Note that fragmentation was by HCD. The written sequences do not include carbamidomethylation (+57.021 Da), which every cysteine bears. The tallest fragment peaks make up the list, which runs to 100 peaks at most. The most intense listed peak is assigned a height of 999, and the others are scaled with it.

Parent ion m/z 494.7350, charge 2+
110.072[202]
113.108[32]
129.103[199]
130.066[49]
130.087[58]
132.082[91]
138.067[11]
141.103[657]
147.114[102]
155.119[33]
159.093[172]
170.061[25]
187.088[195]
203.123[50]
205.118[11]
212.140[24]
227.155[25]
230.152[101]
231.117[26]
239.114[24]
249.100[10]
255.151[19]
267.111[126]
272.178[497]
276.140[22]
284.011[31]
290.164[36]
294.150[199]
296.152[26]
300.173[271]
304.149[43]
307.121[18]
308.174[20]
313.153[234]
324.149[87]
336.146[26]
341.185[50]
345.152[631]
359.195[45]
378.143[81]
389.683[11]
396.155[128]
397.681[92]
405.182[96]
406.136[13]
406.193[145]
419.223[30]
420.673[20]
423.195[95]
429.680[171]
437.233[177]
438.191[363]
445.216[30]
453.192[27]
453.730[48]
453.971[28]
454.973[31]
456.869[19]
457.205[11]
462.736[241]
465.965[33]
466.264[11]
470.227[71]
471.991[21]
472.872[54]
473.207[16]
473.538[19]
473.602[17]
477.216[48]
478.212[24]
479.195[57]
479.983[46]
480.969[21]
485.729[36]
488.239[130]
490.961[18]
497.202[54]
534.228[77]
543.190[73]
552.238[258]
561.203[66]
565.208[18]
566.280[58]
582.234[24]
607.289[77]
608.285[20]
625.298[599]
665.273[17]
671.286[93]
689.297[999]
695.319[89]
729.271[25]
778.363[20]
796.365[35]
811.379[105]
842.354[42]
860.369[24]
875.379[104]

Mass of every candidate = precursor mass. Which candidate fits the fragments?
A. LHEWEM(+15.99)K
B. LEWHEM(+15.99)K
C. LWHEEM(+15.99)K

Candidate C: LWHEEM(+15.99)K.

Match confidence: 99%
Interpreted peaks:
689.30,y_5
345.15,y_5++
625.30,y_5-CH4SO
272.18,a_2
438.19,y_6++
300.17,b_2
552.24,y_4
462.74,prec-CH4SO++
313.15,y_5-CH4SO++
110.07,imm H
294.15,y_2
129.10,y_1-H2O
437.23,b_3
159.09,imm W
429.68,y_6-NH3++
406.19,y_6-CH4SO++
488.24,y_4-CH4SO
396.16,internal-HEE
267.11,internal-HE
811.38,y_6-CH4SO
875.38,y_6
147.11,y_1
230.15,y_2-CH4SO
405.18,y_3-H2O
423.20,y_3
671.29,y_5-H2O
695.32,b_5
324.15,internal-WH
378.14,internal-HEE-H2O
534.23,y_4-H2O
543.19,internal-HEEM(+15.99)
566.28,b_4
130.09,y_1-NH3
359.20,y_3-CH4SO
842.35,b_6
485.73,prec-H2O++
419.22,b_3-H2O
453.19,internal-WHE
336.15,y_5-H2O++
296.15,internal-WH-CO
239.11,internal-HE-CO
582.23,internal-WHEE
276.14,y_2-H2O
778.36,b_6-CH4SO
249.10,internal-HE-H2O